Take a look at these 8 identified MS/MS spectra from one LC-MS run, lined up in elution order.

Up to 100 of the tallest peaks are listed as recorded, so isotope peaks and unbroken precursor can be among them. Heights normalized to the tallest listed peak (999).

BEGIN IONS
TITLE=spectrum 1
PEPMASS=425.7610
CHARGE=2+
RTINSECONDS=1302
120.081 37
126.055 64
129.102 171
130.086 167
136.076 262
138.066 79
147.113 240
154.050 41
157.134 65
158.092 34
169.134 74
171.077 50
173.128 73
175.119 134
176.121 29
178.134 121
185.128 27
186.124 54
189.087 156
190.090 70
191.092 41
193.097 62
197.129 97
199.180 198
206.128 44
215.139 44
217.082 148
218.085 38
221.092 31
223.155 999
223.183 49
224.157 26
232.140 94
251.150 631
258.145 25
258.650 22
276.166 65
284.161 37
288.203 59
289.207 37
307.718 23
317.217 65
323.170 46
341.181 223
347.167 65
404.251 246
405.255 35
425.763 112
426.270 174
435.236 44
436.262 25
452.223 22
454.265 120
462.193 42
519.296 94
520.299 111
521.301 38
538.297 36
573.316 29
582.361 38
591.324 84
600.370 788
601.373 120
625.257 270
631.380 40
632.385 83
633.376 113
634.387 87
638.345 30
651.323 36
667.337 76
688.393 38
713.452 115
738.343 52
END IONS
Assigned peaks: 147.11 = y1; 317.22 = y3; 404.25 = y4; 600.37 = y6; 713.45 = y7; 251.15 = b2; 591.32 = b6; 129.10 = y1-H2O; 130.09 = y1-NH3; 582.36 = y6-H2O; 258.65 = b5-H2O++; 573.32 = b6-H2O; 223.16 = a2; 425.76 = p++; 169.13 = int(PV-CO); 197.13 = int(PV); 258.15 = int(SGI); 284.16 = int(PVS); 341.18 = int(PVSG); 454.27 = int(PVSGI); 224.16 = a2 13C; 405.26 = y4 13C; 601.37 = y6 13C
Best hit: HLPVSGIK (confident)
Theoretical neutral mass: 849.5072 Da
From protein: Fasciclin-like arabinogalactan 1 (OLEA9_A015667, A0A8S0SSC1)

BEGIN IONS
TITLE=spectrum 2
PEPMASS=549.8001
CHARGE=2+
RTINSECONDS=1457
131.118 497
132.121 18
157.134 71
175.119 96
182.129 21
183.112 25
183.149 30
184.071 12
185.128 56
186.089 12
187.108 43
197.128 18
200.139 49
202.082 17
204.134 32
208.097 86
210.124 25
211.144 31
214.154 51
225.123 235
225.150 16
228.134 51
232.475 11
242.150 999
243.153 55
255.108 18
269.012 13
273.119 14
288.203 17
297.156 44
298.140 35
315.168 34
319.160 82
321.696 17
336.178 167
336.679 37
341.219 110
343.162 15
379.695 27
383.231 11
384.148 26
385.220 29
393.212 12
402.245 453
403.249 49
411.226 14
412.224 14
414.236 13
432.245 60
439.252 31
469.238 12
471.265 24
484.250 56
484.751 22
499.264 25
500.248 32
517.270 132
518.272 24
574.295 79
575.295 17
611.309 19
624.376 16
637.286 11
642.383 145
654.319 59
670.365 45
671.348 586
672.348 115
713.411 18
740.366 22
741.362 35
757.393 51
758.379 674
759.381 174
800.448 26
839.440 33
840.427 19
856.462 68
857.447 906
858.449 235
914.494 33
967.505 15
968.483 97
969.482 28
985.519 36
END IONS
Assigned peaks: 175.12 = y1; 288.20 = y2; 402.25 = y3; 517.27 = y4; 574.30 = y5; 671.35 = y6; 336.18 = y6++; 758.38 = y7; 379.70 = y7++; 857.45 = y8; 242.15 = b2; 341.22 = b3; 385.22 = y3-NH3; 499.26 = y4-H2O; 500.25 = y4-NH3; 654.32 = y6-NH3; 740.37 = y7-H2O; 839.44 = y8-H2O; 840.43 = y8-NH3; 968.48 = y9-NH3; 484.25 = y9-H2O++; 225.12 = b2-NH3; 411.23 = b4-NH3; 214.15 = a2; 187.11 = int(VS); 200.14 = int(QV-CO); 228.13 = int(QV); 297.16 = int(QVS-H2O); 315.17 = int(QVS); 343.16 = int(N[Deamidated]NL); 243.15 = b2 13C; 336.68 = y6++ 13C; 403.25 = y3 13C; 484.75 = y9-H2O++ 13C; 518.27 = y4 13C; 575.30 = y5 13C; 672.35 = y6 13C; 759.38 = y7 13C; 858.45 = y8 13C; 969.48 = y9-NH3 13C
Best hit: LQVSPGN[Deamidated]NLR (confident)
Theoretical neutral mass: 1097.5829 Da
From protein: chitinase (OLEA9_A060505, A0A8S0PUT7)

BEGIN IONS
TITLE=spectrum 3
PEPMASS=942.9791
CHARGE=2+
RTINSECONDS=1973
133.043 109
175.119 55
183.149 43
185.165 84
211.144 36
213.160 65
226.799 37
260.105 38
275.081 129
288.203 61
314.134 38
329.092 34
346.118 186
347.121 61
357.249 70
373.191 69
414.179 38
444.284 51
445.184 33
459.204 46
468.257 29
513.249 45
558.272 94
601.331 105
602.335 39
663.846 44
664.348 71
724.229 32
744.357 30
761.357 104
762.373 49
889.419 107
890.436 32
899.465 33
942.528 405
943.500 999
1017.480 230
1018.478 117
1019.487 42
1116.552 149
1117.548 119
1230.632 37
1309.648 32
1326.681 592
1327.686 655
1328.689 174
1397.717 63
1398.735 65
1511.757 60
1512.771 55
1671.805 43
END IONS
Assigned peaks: 175.12 = y1; 288.20 = y2; 601.33 = y5; 761.36 = y6; 889.42 = y7; 1017.48 = y8; 1116.55 = y9; 1326.68 = y11; 663.85 = y11++; 1397.72 = y12; 1511.76 = y13; 1671.81 = y14; 213.16 = b2; 373.19 = b3; 558.27 = b5; 1309.65 = y11-NH3; 185.17 = a2; 183.15 = int(PI-CO); 211.14 = int(PI); 260.11 = int(VC[Carbamidomethyl]); 275.08 = int(C[Carbamidomethyl]N); 314.13 = int(PSE); 346.12 = int(C[Carbamidomethyl]NA); 445.18 = int(VC[Carbamidomethyl]NA); 133.04 = immonium C(cam); 347.12 = int(C[Carbamidomethyl]NA) 13C; 602.34 = y5 13C; 664.35 = y11++ 13C; 1018.48 = y8 13C; 1019.49 = y8 13C2; 1117.55 = y9 13C; 1327.69 = y11 13C; 1328.69 = y11 13C2; 1512.77 = y13 13C
Best hit: LVC[Carbamidomethyl]NAPIVQQC[Carbamidomethyl]PSELR selected as M+1 (confident)
Theoretical neutral mass: 1882.9393 Da
From protein: Thaumatin-like protein (E3SU11)

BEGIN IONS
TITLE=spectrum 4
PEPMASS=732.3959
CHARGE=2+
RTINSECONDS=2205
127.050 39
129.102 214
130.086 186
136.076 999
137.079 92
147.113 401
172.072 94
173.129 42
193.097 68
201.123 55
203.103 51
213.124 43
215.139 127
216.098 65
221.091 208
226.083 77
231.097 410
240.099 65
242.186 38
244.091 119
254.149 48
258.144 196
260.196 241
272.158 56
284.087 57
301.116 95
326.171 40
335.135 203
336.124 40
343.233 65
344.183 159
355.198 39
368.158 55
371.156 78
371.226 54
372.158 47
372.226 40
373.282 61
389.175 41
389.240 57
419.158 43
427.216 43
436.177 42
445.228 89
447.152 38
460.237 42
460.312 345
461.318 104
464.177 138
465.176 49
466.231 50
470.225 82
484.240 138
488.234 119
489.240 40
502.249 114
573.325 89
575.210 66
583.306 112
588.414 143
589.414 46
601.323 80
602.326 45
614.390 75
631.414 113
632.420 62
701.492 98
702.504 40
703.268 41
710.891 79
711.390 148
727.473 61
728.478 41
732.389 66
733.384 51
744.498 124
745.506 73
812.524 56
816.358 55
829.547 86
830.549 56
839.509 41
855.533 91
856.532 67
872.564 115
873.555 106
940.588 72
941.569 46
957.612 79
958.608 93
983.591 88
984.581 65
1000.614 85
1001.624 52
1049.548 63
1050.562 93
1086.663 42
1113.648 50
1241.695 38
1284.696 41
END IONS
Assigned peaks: 147.11 = y1; 260.20 = y2; 373.28 = y3; 460.31 = y4; 631.41 = y5; 744.50 = y6; 872.56 = y7; 1000.61 = y8; 221.09 = b2; 335.14 = b3; 464.18 = b4; 129.10 = y1-H2O; 130.09 = y1-NH3; 242.19 = y2-H2O; 614.39 = y5-NH3; 727.47 = y6-NH3; 855.53 = y7-NH3; 983.59 = y8-NH3; 447.15 = b4-NH3; 575.21 = b5-NH3; 703.27 = b6-NH3; 816.36 = b7-NH3; 193.10 = a2; 172.07 = int(GN); 173.13 = int(SL-CO); 201.12 = int(SL); 216.10 = int(NE-CO); 226.08 = int(NE-H2O); 244.09 = int(NE); 301.12 = int(GNE); 372.23 = int(LK[Carbamyl]S); 136.08 = immonium Y; 137.08 = immonium Y 13C; 461.32 = y4 13C; 465.18 = b4 13C; 632.42 = y5 13C; 728.48 = y6-NH3 13C; 745.51 = y6 13C; 856.53 = y7-NH3 13C; 1001.62 = y8 13C
Best hit: YGNEQQLK[Carbamyl]SLIK (fairly confident)
Theoretical neutral mass: 1462.7780 Da

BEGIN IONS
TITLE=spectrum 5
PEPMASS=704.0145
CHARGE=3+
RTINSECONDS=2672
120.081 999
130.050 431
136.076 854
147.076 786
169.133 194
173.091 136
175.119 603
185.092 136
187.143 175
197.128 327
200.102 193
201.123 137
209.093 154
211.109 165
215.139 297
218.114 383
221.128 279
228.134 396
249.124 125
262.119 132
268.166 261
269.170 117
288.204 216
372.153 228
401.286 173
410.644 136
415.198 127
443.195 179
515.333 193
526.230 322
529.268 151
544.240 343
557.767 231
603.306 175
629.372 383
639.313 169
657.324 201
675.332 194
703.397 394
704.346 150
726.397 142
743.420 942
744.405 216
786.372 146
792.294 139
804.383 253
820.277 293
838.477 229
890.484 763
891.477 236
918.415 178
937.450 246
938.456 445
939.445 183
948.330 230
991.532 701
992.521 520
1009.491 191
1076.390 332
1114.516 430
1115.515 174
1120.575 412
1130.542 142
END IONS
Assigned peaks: 175.12 = y1; 288.20 = y2; 401.29 = y3; 515.33 = y4; 629.37 = y5; 743.42 = y6; 890.48 = y7; 991.53 = y8; 1120.58 = y9; 675.33 = b6; 804.38 = b7; 918.42 = b8; 726.40 = y6-NH3; 209.09 = b2-H2O; 372.15 = b3-H2O; 443.20 = b4-H2O; 544.24 = b5-H2O; 657.32 = b6-H2O; 786.37 = b7-H2O; 173.09 = int(AT); 187.14 = int(TI-CO); 197.13 = int(TI-H2O); 215.14 = int(TI); 221.13 = int(TF-CO); 228.13 = int(NL); 249.12 = int(TF); 262.12 = int(FN); 120.08 = immonium F; 136.08 = immonium Y
Best hit: EPYATIENAETFNNNLIR selected as M+1 (confident)
Theoretical neutral mass: 2108.0174 Da
From protein: Glucan endo-1,3-beta-glucosidase 4-like (OLEA9_A109095, A0A8S0S9H9)

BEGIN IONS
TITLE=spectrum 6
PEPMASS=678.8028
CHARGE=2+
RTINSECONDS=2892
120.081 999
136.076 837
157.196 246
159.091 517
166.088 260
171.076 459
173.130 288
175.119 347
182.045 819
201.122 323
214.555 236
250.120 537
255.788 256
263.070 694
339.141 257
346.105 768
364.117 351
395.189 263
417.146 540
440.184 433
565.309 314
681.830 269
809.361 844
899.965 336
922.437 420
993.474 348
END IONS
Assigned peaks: 166.09 = y1; 809.36 = y8; 922.44 = y9; 993.47 = y10; 263.07 = b2; 364.12 = b3; 346.11 = b3-H2O; 417.15 = b4-H2O; 173.13 = int(LS-CO); 201.12 = int(LS); 339.14 = int(SGGH); 120.08 = immonium F
Best hit: DM[Oxidation]TALSGGHTFGF (fairly confident)
Theoretical neutral mass: 1355.5816 Da
From protein: Peroxidase (OLEA9_A000398, A0A8S0QYF1)
Cleavage: one end was not made by the enzyme

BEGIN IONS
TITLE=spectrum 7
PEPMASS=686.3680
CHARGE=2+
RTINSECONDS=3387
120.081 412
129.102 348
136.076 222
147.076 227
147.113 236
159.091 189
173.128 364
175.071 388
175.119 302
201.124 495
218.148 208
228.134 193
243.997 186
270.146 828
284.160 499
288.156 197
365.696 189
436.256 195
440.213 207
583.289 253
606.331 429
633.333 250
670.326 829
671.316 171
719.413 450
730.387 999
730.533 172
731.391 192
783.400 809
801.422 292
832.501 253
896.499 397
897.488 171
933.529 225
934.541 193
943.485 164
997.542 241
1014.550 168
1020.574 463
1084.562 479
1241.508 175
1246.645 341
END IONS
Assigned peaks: 147.11 = y1; 218.15 = y2; 436.26 = y4; 583.29 = y5; 670.33 = y6; 783.40 = y7; 896.50 = y8; 997.54 = y9; 1084.56 = y10; 175.07 = b2; 288.16 = b3; 129.10 = y1-H2O; 201.12 = y2-NH3; 719.41 = y7-CH4SO; 1020.57 = y10-CH4SO; 270.15 = b3-H2O; 147.08 = a2; 120.08 = immonium F
Best hit: SSLSTLISM[Oxidation]FAAK (confident)
Theoretical neutral mass: 1370.7116 Da
From protein: Peroxidase (OLEA9_A000398, A0A8S0QYF1)
Cleavage: one end was not made by the enzyme

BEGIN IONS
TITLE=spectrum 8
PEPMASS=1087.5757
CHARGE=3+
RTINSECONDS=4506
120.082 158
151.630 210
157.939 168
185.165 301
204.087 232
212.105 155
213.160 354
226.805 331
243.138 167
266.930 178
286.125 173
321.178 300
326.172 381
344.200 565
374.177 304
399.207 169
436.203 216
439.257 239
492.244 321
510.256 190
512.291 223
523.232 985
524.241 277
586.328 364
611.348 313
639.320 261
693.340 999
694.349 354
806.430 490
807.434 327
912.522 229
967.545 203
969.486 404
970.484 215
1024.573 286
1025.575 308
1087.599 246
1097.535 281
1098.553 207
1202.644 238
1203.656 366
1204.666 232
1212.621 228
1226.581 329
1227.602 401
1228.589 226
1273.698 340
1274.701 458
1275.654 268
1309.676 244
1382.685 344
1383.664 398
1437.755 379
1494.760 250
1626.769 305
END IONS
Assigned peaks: 321.18 = y3; 436.20 = y4; 523.23 = y5; 693.34 = y7; 806.43 = y8; 969.49 = y9; 1097.54 = y10; 1226.58 = y11; 1382.69 = y13; 213.16 = b2; 344.20 = b3; 586.33 = b5; 1024.57 = b9; 1309.68 = b12; 185.17 = a2; 326.17 = int(PLD); 374.18 = int(MLE); 399.21 = int(LPGM); 439.26 = int(PLDL); 512.29 = int(PGMLI); 694.35 = y7 13C; 807.43 = y8 13C; 970.48 = y9 13C; 1025.58 = b9 13C
Best hit: LVMLEPLDLPGMLIVDQGVEQYLGISDSSK selected as M+1 (fairly confident); else LVMLEPLDLPGMLIVDQ[Deamidated]GVEQYLGISDSSK (doubtful)
Theoretical neutral mass: 3258.6768 Da

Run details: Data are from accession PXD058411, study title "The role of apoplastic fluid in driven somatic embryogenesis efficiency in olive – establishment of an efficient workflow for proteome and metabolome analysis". The specimen is from Olea europaea subsp. europaea. Protease for the digest: trypsin. The peptides were measured on Orbitrap Exploris 240.